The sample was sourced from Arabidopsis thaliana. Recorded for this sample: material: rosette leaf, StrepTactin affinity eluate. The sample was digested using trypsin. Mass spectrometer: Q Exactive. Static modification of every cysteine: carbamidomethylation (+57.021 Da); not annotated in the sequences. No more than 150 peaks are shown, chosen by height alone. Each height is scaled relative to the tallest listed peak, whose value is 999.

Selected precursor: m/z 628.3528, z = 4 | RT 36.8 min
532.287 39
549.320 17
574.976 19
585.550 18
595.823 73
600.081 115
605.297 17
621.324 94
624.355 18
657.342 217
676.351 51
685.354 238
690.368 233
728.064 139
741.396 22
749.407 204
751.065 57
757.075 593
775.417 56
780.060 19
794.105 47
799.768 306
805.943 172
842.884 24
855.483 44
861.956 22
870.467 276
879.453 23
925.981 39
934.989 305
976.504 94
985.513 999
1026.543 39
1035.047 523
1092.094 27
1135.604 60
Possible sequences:
1. IKSLVTEELKQYFRPEFLNR | confident, 99%
Modified residues: none; Elemental formula: C116H184N30O32; Monoisotopic mass: 2509.3693 Da; Explained intensity: 91%; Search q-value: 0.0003; Measured neutral mass: 2509.382 Da
Interpreted peaks: 532.287 (y4-NH3) | 549.320 (y4) | 600.081 (y19++++) | 621.324 (y9++) | 657.342 (y15+++) | 676.351 (y10-H2O++) | 685.354 (y10++) | 690.368 (y16+++) | 728.064 (y17+++) | 749.407 (y11++) | 757.075 (y18+++) | 775.417 (y6) | 799.768 (y19+++) | 805.943 (y12++) | 861.956 (y13-NH3++) | 870.467 (y13++) | 925.981 (y14-H2O++) | 934.989 (y14++) | 976.504 (y15-H2O++) | 985.513 (y15++) | 1026.543 (y16-NH3++) | 1035.047 (y16++)